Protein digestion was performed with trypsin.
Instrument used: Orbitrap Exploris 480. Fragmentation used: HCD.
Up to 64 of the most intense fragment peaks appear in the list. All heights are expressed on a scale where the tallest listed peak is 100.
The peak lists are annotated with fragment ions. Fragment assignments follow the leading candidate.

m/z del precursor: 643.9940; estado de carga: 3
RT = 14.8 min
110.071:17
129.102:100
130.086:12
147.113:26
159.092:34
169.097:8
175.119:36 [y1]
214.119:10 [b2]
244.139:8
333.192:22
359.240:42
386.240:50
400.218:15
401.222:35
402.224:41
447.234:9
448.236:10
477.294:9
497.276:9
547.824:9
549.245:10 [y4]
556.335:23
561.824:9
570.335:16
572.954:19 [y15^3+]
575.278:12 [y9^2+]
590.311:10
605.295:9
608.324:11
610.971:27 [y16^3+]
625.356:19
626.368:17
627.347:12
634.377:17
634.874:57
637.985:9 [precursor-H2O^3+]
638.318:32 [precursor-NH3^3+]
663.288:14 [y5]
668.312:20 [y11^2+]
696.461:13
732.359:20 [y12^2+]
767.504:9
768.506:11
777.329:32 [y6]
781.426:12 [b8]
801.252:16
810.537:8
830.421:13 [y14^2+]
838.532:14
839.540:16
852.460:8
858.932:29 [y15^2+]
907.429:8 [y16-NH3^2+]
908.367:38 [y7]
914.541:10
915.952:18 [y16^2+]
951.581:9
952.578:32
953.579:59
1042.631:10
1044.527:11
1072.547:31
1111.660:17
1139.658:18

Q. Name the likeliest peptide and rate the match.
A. VNGPVKGELKMNNMQDR, 99%